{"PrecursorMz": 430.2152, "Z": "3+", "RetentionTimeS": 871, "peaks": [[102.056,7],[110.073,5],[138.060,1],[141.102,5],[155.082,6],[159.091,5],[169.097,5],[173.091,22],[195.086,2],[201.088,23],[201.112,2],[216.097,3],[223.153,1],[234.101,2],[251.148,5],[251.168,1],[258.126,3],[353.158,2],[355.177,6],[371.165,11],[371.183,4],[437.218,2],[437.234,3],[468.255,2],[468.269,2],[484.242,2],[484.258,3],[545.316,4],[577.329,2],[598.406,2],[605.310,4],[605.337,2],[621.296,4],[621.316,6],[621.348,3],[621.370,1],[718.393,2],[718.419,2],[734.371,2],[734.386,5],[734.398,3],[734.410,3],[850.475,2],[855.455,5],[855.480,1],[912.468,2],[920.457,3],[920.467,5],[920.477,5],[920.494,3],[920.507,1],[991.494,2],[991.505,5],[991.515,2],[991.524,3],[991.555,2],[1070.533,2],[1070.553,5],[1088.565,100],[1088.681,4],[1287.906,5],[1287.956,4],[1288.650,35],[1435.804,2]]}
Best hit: AEPAWLHIHGGT
Assignment confidence: 0.99
Other contenders: none found
Modifications: none | Elemental formula: C59H85N17O16 | Calculated monoisotopic mass: 1287.6360 Da | Intensity explained: 68% | Source protein: Transmembrane protein 127 (TMEM127, O75204) | Position in protein: 49-60 | Organism: Homo sapiens | Measured neutral mass: 1287.624 Da
Peak identities:
* 1088.565 = y(10)
* 1288.650 = precursor
* 201.088 = b(2)
* 173.091 = a(2)
* 371.165 = y(4)
* 102.056 = y(1)-H2O
* 621.316 = y(6)
* 355.177 = PAW internal
* 141.102 = PA-CO internal
* 169.097 = PA internal
* 110.073 = imm H
* 159.091 = imm W
* 920.477 = y(8)
* 1070.553 = y(10)-H2O
* 437.234 = WLH internal
* 484.258 = y(5)
* 216.097 = y(3)-H2O
* 734.398 = y(7)
* 258.126 = AW internal
* 353.158 = y(4)-H2O
* 991.515 = y(9)

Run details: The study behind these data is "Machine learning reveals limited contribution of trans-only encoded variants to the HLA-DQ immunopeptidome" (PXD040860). In terms of species, the sample is from Homo sapiens. Conditions of this sample: run type: fraction series; strain: IHW09072; material: HLA-homozygous B lymphoblastoid cells; medium: RPMI with 15% fetal bovine serum and sodium pyruvate; extract: HLA-DQ-bound peptides (SPVL3 antibody affinity eluate); fraction: RP-HPLC fraction 21. The experiment did not involve protease digestion of the sample. Mass spectrometer used: TripleTOF 5600.